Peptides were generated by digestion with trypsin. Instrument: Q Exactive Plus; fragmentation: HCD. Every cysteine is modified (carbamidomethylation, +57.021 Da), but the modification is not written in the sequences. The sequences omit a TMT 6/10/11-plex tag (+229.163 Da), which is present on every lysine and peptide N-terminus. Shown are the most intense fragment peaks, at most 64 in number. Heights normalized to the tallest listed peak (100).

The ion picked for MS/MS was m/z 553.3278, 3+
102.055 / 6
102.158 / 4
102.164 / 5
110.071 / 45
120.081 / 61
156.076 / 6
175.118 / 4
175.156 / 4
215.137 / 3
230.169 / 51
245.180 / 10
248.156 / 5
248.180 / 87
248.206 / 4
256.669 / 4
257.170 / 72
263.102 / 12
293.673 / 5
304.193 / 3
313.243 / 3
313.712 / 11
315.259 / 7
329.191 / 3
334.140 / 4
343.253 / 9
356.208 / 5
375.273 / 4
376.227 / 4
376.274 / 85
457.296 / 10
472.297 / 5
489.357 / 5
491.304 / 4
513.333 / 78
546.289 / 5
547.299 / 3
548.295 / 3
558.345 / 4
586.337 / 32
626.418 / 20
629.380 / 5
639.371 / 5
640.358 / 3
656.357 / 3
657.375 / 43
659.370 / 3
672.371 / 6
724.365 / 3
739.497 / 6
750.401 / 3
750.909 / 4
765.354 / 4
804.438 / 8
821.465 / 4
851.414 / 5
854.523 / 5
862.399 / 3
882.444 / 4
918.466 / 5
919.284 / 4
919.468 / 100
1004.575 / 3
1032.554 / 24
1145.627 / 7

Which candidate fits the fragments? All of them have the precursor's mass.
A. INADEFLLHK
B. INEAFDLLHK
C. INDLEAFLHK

B fits best. Matches among the b and y ions: 11 for A, 15 for B and 9 for C.

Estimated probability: 99%
Peak identities:
102.06: imm. E
110.07: imm. H
120.08: imm. F
230.17: tag ion
257.17: y2++
263.10: int(FD)
313.71: y3++
315.26: a1
334.14: int(AFD)
343.25: b1
376.27: y1
457.30: b2
513.33: y2
558.35: a3
586.34: b3
626.42: y3
629.38: a4
657.38: b4
739.50: y4
804.44: b5
854.52: y5
919.47: b6
1032.55: b7
1145.63: b8